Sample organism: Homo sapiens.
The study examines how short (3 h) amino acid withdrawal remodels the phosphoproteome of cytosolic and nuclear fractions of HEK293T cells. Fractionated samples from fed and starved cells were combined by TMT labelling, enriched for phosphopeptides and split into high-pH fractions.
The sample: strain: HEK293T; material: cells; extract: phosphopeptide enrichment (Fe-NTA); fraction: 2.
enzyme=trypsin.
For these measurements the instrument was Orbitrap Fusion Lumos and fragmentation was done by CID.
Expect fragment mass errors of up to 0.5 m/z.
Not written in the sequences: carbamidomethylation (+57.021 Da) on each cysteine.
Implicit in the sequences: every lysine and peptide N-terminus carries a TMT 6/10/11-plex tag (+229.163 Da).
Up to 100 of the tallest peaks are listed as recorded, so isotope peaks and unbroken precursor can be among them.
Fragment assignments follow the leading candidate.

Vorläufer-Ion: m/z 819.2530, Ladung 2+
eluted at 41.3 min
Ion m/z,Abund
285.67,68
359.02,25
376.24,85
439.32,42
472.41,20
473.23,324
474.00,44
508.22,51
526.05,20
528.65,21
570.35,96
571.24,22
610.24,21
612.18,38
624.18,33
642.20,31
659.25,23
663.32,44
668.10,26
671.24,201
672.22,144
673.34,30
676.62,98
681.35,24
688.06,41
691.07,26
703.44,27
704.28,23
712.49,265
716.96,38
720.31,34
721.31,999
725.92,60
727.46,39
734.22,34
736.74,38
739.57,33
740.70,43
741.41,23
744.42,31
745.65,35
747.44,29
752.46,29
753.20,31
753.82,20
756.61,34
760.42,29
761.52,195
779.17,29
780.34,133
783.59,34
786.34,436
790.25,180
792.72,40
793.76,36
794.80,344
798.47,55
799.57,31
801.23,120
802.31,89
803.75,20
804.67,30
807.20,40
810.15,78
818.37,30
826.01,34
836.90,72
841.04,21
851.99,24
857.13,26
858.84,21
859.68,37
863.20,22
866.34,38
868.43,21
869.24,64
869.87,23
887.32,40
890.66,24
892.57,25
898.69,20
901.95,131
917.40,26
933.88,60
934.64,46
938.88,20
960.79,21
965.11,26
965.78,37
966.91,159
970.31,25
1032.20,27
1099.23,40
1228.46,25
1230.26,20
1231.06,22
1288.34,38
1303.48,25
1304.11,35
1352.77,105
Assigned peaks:
y7 966.91
b2 508.22
b3 671.24
y7-H3PO4 869.24
y8-H3PO4 1032.20
b5-H3PO4 887.32
a4 790.25
Top candidate: DYYFS(+79.97)NS(+79.97)DS(+79.97)A
Reliability: 45%
Lower-ranked matches: none in contention
Measured neutral mass: 1636.491 Da